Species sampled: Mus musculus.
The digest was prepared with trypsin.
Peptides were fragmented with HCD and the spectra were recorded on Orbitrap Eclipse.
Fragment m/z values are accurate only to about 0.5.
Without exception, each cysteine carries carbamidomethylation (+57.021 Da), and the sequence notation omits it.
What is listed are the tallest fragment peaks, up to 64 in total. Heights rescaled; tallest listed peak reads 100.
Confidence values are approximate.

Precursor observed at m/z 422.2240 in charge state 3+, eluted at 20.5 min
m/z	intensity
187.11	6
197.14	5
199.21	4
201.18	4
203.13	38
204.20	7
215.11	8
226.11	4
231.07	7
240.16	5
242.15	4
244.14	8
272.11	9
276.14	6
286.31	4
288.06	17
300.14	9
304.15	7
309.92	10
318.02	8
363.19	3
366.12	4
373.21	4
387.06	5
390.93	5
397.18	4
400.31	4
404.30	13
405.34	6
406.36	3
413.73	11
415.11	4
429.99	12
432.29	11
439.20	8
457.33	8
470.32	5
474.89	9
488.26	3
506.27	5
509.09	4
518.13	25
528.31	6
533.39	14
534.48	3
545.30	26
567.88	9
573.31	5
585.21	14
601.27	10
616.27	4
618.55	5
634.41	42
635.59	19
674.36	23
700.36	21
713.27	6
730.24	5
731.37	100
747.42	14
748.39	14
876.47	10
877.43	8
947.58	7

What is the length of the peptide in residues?
11 amino acid residues.

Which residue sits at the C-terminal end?
Lysine, written K.

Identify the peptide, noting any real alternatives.
MVSAEITETRK [very strong, 99%]

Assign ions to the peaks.
203.13: a2, 231.07: b2, 300.14: b3-H2O, 404.30: y3, 429.99: y7-H2O^2, 439.20: y7^2, 518.13: y9^2 or b5, 533.39: y4, 534.48: y4 13C, 634.41: y5, 635.59: y5 13C, 747.42: y6, 876.47: y7, 947.58: y8

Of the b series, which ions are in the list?
b2.

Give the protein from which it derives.
Splicing regulator SDE2 (Sde2, Q8K1J5), residues 182 to 192.

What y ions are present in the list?
y3, y4, y5, y6, y7 and y8.